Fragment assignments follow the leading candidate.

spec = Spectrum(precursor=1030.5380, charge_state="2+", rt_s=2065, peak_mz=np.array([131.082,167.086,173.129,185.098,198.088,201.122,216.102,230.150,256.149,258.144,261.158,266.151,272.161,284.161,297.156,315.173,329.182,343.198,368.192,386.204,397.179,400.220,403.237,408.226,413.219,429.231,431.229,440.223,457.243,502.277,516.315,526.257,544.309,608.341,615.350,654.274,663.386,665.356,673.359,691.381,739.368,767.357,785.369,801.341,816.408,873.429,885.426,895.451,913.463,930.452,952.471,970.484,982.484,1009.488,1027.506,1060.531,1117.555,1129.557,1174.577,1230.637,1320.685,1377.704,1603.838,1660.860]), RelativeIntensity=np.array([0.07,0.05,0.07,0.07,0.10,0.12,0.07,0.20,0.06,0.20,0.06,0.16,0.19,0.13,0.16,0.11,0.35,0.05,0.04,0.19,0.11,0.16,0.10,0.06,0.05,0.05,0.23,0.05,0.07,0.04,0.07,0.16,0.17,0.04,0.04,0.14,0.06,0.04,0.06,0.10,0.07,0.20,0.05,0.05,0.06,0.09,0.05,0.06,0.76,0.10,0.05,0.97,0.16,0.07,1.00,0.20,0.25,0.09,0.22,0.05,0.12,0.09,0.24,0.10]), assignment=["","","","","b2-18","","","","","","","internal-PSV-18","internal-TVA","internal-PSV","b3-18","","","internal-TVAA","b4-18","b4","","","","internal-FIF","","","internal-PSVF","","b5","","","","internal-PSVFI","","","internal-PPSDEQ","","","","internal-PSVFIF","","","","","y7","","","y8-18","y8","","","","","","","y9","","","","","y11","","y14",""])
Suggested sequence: [Carbamidomethyl]-GTVAAPSVFIFPPSDEQLK (uncertain)
Measured neutral mass: 2059.061 Da

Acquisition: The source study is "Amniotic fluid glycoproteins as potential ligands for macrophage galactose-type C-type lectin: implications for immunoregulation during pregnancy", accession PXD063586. The sample is from Homo sapiens. Recorded for this sample: material: amniotic fluid. The proteins underwent trypsin digestion. What were the spectra measured on? Orbitrap Exploris 480.